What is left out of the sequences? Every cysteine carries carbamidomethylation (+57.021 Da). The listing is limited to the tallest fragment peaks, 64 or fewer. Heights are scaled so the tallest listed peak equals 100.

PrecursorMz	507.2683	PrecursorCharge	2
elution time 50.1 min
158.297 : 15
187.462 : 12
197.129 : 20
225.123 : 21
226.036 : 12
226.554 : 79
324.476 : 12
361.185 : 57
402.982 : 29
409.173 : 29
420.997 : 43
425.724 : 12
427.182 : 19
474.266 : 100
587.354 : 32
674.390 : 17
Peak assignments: 361.19 y3+, 474.27 y4+, 587.35 y5+, 674.39 y6+, 225.12 b2+, 427.18 b4+, 409.17 b4-H2O+, 197.13 a2+
Best hit: [-17.0265]-QLDSLLGER (99%)
PTMs: cyclisation to pyroglutamate on the N-terminus; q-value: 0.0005; Source protein: Keratin, type II cytoskeletal 2 oral (KRT76, Q01546); Residues: 244-252; Observed mass: 1012.522 Da

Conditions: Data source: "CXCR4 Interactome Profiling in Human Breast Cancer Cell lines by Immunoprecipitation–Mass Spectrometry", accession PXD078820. This sample is of Homo sapiens origin. Conditions of this sample: material: breast cancer cells; treatment: IgG control immunoprecipitation. Proteins were digested with trypsin. Instrument: Q Exactive HF; fragmentation: HCD.